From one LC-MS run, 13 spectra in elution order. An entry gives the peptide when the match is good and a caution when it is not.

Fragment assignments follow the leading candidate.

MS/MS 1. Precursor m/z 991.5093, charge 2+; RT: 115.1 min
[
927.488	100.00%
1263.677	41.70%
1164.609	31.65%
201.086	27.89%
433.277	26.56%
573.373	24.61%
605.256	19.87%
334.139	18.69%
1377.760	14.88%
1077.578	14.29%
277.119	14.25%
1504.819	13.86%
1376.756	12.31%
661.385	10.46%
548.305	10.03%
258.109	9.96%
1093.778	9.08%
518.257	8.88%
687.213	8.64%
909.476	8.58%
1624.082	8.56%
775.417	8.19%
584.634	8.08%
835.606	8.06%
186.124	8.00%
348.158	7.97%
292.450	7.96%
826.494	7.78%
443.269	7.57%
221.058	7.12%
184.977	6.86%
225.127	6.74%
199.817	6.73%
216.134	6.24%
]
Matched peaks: 433.277: y4, 548.305: y5 +D, 661.385: y6 +L, 1077.578: y10, 1164.609: y11 +S, 1263.677: y12 +V, 1376.756: y13 +I, 1504.819: y15 +GA, 201.086: b2 +AE, 348.158: b3 +F, 605.256: b6 +EGA, 186.124: GK internal, 258.109: EGA internal, 277.119: EF internal, 334.139: FEG internal, 1377.760: y13 13C
Sequences that fit:
1. AEFEGAIVSSETVLDTGKK as its M+1 isotope [99%]

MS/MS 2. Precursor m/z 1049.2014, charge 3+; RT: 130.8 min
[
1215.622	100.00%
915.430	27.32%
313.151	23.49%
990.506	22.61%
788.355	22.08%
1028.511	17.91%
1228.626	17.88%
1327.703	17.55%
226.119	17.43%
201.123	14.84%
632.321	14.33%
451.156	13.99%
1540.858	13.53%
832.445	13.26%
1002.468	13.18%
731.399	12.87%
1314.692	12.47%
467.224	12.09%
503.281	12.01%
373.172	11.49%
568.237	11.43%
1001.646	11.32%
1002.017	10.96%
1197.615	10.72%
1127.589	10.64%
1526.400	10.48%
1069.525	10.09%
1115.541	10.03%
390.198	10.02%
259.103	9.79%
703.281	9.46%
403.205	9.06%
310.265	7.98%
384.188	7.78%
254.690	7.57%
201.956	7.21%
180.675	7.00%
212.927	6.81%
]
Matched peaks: 390.198: y3 +QDK, 503.281: y4 +L, 632.321: y5 +E, 731.399: y6 +V, 832.445: y7 +T, 990.506: y9 +SA, 1215.622: y11 +PQ, 1314.692: y12 +V, 1540.858: y14 +IL, 259.103: b3 +SGN, 373.172: y3-NH3, 1197.615: y11-H2O, 1069.525: b21-NH3++, 201.123: TV internal, 226.119: PQ internal, 313.151: PQS internal, 384.188: PQSA internal
Sequences that fit:
1. SGNSGTVSLSSNYNHVILVPQSATVELQDK as its M+1 isotope [85%]

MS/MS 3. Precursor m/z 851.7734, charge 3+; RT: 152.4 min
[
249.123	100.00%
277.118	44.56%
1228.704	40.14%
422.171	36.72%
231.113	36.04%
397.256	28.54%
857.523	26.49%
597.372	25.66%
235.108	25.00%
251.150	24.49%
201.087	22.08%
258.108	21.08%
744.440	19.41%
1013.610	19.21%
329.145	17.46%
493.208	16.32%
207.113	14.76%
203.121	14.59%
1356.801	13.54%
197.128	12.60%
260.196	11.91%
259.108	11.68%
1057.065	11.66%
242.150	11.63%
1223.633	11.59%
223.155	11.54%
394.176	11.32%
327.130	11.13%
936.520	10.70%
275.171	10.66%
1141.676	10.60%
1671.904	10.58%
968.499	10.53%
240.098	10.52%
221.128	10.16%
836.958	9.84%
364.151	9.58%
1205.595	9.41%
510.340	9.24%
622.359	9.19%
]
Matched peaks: 260.196: y2 +LK, 397.256: y3 +H, 510.340: y4 +L, 597.372: y5 +S, 744.440: y6 +F, 857.523: y7 +L, 1013.610: y9 +GV, 1141.676: y10 +Q, 1228.704: y11 +S, 1356.801: y12 +K, 1671.904: y15 +EDA, 1057.065: y19++, 277.118: b2 +EF, 259.108: b2-H2O, 422.171: b3-H2O, 493.208: b4-H2O, 249.123: a2, 201.087: AE internal, 207.113: YA-CO internal, 223.155: LH-CO internal, 235.108: YA internal, 240.098: EQ-H2O internal, 242.150: QI internal, 251.150: LH internal, 258.108: EQ internal, 329.145: AEQ internal, 364.151: YAE internal
Sequences that fit:
1. EFYAEQIEDAKSQGVLFSLHLK as its M+1 isotope [99%]

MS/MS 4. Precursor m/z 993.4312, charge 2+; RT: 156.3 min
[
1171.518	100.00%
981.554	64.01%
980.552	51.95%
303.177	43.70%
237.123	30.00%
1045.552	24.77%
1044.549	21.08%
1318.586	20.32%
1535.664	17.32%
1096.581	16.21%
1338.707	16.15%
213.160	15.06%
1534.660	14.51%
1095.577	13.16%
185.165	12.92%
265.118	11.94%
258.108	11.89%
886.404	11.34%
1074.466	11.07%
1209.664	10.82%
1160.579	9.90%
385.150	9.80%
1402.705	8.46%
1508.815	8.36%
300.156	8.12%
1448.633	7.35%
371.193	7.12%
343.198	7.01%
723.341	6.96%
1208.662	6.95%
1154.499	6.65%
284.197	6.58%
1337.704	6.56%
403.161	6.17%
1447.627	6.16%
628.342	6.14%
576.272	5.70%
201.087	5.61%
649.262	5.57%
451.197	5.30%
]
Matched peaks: 303.177: y3 +GAR, 576.272: y6 +TGD, 723.341: y7 +F, 886.404: y8 +Y, 1074.466: y10 +GM, 1171.518: y11 +P, 1318.586: y12 +F, 1447.627: y13 +E, 1534.660: y14 +S, 265.118: b2 +TY, 451.197: b3 +W, 1154.499: y11-NH3, 649.262: b5-H2O, 237.123: a2, 385.150: WSE-H2O internal, 403.161: WSE internal, 1448.633: y13 13C, 1535.664: y14 13C
Sequences that fit:
1. TYWSEFPGMYFTGDGAR as its M+1 isotope [99%]

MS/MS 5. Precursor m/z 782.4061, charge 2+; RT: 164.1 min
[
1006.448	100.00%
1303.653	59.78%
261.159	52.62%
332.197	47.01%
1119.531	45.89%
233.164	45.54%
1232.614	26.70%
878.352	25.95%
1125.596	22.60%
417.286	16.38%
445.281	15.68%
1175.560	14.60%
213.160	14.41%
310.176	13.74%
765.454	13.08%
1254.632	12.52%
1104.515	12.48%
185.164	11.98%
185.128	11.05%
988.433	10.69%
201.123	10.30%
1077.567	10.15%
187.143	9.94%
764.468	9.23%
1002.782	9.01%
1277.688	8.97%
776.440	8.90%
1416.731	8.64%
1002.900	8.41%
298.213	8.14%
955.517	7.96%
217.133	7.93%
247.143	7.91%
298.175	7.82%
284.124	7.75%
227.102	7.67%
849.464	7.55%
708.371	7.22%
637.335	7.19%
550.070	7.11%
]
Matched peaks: 310.176: y2 +YK, 1006.448: y8, 1119.531: y9 +I, 1232.614: y10 +I, 1303.653: y11 +A, 1416.731: y12 +L, 261.159: b2 +FL, 332.197: b3 +A, 445.281: b4 +I, 1125.596: b10, 1254.632: b11 +E, 988.433: y8-H2O, 233.164: a2, 417.286: a4, 185.128: LA internal, 298.213: LAI internal
Sequences that fit:
1. FLAIIPYVADEYK plus a sodium ion in place of a proton (+21.982 Da), site not determined [90%]

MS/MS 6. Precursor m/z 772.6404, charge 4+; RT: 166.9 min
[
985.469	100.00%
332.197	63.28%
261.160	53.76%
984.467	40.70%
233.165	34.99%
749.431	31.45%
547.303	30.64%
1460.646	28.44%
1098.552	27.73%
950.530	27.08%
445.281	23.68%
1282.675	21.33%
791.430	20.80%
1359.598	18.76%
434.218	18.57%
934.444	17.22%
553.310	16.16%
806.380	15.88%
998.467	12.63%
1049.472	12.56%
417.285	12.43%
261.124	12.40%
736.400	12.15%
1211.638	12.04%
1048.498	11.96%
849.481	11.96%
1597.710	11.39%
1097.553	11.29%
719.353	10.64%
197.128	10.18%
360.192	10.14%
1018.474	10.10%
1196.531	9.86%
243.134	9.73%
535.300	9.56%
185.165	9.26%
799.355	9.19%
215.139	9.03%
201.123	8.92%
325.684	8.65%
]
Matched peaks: 434.218: y4, 547.303: y5 +L, 719.353: y7 +GD, 806.380: y8 +S, 934.444: y9 +Q, 1049.472: y10 +D, 1196.531: y11 +F, 1359.598: y12 +Y, 1460.646: y13 +T, 1597.710: y14 +H, 799.355: y14++, 1048.498: y20++, 553.310: b5, 325.684: b6++ +P, 749.431: b7 +V, 535.300: b5-H2O
Sequences that fit:
1. KHSTVPVIETGAGIVHTYFDQSGDLAMGR as its M+1 isotope [99%]

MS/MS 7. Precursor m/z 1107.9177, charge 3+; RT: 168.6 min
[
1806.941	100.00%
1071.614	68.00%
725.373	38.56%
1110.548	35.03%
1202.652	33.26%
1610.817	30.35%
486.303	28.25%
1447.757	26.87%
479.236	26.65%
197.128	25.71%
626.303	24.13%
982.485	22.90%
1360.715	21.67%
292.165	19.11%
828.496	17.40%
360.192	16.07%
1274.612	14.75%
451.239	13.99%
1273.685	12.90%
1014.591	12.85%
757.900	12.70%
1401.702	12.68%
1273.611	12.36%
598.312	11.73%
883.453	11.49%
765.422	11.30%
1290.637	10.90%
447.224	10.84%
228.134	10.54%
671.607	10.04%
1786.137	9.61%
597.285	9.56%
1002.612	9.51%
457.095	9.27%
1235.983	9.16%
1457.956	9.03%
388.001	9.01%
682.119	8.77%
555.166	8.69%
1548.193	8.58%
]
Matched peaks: 486.303: y4, 828.496: y7 +TLQ, 1014.591: y9 +SV, 1071.614: y10 +G, 1202.652: y11 +M, 1273.685: y12 +A, 1360.715: y13 +S, 1447.757: y14 +S, 1610.817: y15 +Y, 1806.941: y17 +PV, 228.134: b2 +LN, 479.236: b4 +NH, 626.303: b5 +F, 725.373: b6 +V, 982.485: b8 +WA, 1110.548: b9 +Q, 1273.611: b10 +Y, 1401.702: b11 +K, 757.900: b12++ +I, 447.224: b7-H2O++, 451.239: a4, 598.312: a5, 197.128: PV internal, 292.165: YK internal, 360.192: PVY internal, 1274.612: b10 13C
Sequences that fit:
1. LNNHFVWAQYKIPVYSSAMGSVTLQPTLR as its M+1 isotope [99%]

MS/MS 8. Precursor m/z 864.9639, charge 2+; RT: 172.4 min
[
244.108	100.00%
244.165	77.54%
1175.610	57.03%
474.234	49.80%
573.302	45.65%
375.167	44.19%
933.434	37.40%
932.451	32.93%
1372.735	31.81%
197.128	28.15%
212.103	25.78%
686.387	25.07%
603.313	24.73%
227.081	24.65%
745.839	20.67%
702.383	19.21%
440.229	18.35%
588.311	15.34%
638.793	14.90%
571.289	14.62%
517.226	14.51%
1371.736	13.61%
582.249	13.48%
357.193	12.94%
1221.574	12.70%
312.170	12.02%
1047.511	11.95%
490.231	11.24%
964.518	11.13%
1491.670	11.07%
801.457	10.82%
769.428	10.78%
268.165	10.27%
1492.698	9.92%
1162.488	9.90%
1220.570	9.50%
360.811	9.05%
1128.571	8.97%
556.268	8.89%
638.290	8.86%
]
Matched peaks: 244.165: y2 +PK, 490.231: y4 +MD, 603.313: y5 +I, 702.383: y6 +V, 801.457: y7 +V, 964.518: y8 +Y, 1175.610: y10 +PN, 588.311: y10++, 1371.736: y12 +PV, 244.108: b2 +WG, 357.193: b3 +I, 268.165: GIP internal, 375.167: PNY internal, 474.234: VPNY internal, 571.289: PVPNY internal, 573.302: PNYVV internal, 686.387: PNYVVI internal, 1372.735: y12 13C
Sequences that fit:
1. WGIPVPNYVVIMDPK as its M+1 isotope [99%]

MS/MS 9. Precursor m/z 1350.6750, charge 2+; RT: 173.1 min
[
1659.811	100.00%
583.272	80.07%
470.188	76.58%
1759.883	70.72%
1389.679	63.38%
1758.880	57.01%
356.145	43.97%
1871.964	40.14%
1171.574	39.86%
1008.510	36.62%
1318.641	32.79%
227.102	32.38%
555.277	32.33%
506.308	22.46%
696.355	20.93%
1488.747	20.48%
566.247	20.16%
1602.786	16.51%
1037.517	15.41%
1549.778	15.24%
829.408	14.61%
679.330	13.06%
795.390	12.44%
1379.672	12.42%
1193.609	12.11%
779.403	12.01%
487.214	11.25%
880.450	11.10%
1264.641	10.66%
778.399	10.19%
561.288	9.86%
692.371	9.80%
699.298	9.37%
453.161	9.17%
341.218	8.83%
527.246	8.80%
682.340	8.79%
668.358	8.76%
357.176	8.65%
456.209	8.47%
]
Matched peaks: 506.308: y4, 692.371: y6 +GE, 779.403: y7 +S, 880.450: y8 +T, 1008.510: y10 +GA, 1171.574: y11 +Y, 1318.641: y12 +F, 1389.679: y13 +A, 1488.747: y14 +V, 1602.786: y15 +N, 1659.811: y16 +G, 1758.880: y17 +V, 1871.964: y18 +I, 829.408: b7, 699.298: b6-NH3, 227.102: PE internal, 341.218: NII internal, 356.145: PEE internal, 357.176: ENI internal, 470.188: PEEN internal, 583.272: PEENI internal, 696.355: PEENII internal, 1759.883: y17 13C
Sequences that fit:
1. FVPEENIIVGNVAFYGATSGEAFIR [90%]

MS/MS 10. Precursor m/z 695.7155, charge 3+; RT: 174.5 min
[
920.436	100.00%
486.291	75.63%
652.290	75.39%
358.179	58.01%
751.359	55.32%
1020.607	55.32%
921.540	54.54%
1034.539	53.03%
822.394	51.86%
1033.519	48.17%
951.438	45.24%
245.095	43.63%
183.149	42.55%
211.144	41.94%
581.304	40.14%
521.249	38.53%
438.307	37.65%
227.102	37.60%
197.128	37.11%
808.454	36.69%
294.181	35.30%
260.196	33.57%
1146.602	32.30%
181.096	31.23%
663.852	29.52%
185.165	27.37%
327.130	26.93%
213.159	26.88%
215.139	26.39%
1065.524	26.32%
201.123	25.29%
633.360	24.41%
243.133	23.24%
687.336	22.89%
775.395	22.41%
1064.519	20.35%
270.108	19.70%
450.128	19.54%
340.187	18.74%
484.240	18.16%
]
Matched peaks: 521.249: y4, 652.290: y5 +M, 751.359: y6 +V, 822.394: y7 +A, 951.438: y8 +E, 1064.519: y9 +I, 775.395: y14++, 438.307: b4, 808.454: b8, 921.540: b9 +L, 1020.607: b10 +V, 211.144: b4-NH3++, 270.108: PGD internal, 484.240: PGDTL internal, 1065.524: y9 13C
Sequences that fit:
1. KPVLPGDTLVIEAVMTNMR as its M+1 isotope [99%]

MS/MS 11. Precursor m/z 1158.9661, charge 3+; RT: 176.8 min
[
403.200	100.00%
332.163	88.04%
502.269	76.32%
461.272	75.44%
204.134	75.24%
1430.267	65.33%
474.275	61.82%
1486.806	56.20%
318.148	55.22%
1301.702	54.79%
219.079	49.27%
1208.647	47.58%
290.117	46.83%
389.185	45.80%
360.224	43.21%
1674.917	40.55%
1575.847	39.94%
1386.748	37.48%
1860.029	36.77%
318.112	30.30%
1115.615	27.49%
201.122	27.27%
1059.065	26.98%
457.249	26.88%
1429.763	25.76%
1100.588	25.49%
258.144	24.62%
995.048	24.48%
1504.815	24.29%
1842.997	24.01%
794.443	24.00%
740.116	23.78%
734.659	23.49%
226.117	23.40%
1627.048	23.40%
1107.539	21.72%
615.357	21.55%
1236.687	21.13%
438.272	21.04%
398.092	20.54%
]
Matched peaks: 204.134: y2 +GK, 360.224: y4 +GV, 461.272: y5 +T, 794.443: y8 +YGI, 1504.815: y14, 1575.847: y15 +A, 1674.917: y16 +V, 1059.065: y20++, 1208.647: y23++ +GEI, 1301.702: y25++ +SV, 1386.748: y27++ +GL, 1430.267: y28++ +S, 332.163: b3 +LAM(+15.99), 403.200: b4 +A, 502.269: b5 +V, 615.357: b6 +L, 1115.615: b12, 438.272: b5-CH4SO, 474.275: a5, 201.122: LS internal, 219.079: AM(+15.99) internal, 258.144: LSG internal, 290.117: AM(+15.99)A internal, 318.148: M(+15.99)AV internal, 389.185: AM(+15.99)AV internal
Sequences that fit:
1. LAM(+15.99)AVLSGLSVGEIQ(+0.98)EAIVANRPETLYGITGVGK as its M+1 isotope [80%]
2. LAM(+15.99)AVLSGLSVGEIQEAIVAN(+0.98)RPETLYGITGVGK as its M+1 isotope [10%]

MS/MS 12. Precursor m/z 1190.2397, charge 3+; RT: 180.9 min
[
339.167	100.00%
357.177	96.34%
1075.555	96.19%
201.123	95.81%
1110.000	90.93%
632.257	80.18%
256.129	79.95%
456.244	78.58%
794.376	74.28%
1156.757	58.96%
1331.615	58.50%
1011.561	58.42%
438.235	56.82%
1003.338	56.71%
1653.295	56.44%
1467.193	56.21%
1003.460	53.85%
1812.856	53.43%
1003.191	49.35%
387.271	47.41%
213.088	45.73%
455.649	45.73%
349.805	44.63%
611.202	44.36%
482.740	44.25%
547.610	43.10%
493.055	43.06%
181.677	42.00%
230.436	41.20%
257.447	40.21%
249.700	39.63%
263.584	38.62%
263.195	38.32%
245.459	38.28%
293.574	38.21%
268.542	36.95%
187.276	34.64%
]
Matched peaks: 794.376: y6, 1075.555: y9 +PLA, 201.123: b2 +TV, 1011.561: y9-CH4SO, 357.177: b4-H2O, 456.244: b5-H2O
Sequences that fit:
1. TVSSVVSSFFATSQLSQFMDQTNPLAEM(+15.99)TNKR as its M+1 isotope [45%]
2. TVSSVVSSFFATSQLSQFMDQTN(+0.98)PLAEM(+15.99)TNKR [5%]

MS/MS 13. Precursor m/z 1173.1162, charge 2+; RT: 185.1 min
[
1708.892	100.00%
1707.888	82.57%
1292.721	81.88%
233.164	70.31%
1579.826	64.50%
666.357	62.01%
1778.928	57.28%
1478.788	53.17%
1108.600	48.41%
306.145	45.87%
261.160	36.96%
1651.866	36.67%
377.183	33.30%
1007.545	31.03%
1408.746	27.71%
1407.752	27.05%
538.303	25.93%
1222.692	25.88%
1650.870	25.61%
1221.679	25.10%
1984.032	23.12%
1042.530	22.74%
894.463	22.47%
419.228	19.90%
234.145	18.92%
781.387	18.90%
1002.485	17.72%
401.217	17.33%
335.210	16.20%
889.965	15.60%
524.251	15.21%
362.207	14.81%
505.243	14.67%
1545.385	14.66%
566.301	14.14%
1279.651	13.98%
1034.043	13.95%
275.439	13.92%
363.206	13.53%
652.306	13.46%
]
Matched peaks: 234.145: y2 +SK, 666.357: y5 +RFE, 781.387: y6 +D, 894.463: y7 +L, 1007.545: y8 +L, 1108.600: y9 +T, 1221.679: y10 +L, 1292.721: y11 +A, 1407.752: y12 +D, 1478.788: y13 +A, 1579.826: y14 +T, 1650.870: y15 +A, 1707.888: y16 +G, 1778.928: y17 +A, 889.965: y17++, 1042.530: y20++ +TGF, 261.160: b2 +FI, 362.207: b3 +T, 419.228: b4 +G, 566.301: b5 +F, 401.217: b4-H2O, 233.164: a2, 538.303: a5, 306.145: TGF internal, 377.183: TGFA internal, 1222.692: y10 13C, 1408.746: y12 13C, 1651.866: y15 13C, 1708.892: y16 13C
Sequences that fit:
1. FITGFAGATADALTLLDRFESK as its M+1 isotope [99%]

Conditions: In terms of species, the sample is from Chlorobaculum tepidum TLS. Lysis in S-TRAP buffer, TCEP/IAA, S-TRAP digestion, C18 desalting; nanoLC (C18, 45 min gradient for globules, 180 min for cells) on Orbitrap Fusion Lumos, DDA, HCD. Sample details: material: whole cell lysate; time: 20 hours post incubation. Digestion: trypsin. Fragment ions were generated by HCD.